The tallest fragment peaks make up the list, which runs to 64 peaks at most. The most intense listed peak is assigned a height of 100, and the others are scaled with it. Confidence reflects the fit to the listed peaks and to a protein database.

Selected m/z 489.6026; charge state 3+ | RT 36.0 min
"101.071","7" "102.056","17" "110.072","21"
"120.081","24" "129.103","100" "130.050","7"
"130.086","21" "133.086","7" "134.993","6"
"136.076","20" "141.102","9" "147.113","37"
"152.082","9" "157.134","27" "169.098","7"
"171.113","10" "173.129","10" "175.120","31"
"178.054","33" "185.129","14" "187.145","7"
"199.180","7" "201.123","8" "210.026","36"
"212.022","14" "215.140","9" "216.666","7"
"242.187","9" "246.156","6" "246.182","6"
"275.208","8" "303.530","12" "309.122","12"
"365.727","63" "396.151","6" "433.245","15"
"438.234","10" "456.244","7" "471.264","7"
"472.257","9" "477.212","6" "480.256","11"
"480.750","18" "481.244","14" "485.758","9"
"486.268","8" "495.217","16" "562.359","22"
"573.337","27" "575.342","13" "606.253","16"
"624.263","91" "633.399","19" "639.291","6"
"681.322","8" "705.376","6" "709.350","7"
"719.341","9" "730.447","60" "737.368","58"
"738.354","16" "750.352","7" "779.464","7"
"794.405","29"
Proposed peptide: (ac)-HESVELPASTVKK 80%
Ion assignments:
- 102.056: Imm-E
- 110.072: Imm-H
- 129.103: y1-H2O
- 130.086: y1-NH3
- 147.113: y1
- 152.082: a1
- 275.208: y2
- 309.122: b2
- 365.727: y7++
- 396.151: b3
- 456.244: internal-PASTV
- 477.212: b4-H2O
- 495.217: b4
- 562.359: y5
- 606.253: b5-H2O
- 624.263: b5
- 633.399: y6
- 719.341: b6-H2O
- 730.447: y7

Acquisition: The biological source of the sample is Cohnella sp. Sample details: strain: 56 VKM B-36720; genome: JAZDQE000000000; material: culture supernatant (secretome); extract: in-gel tryptic digest. Cleavage enzyme: trypsin. Fragmentation: HCD; instrument: Q Exactive HF.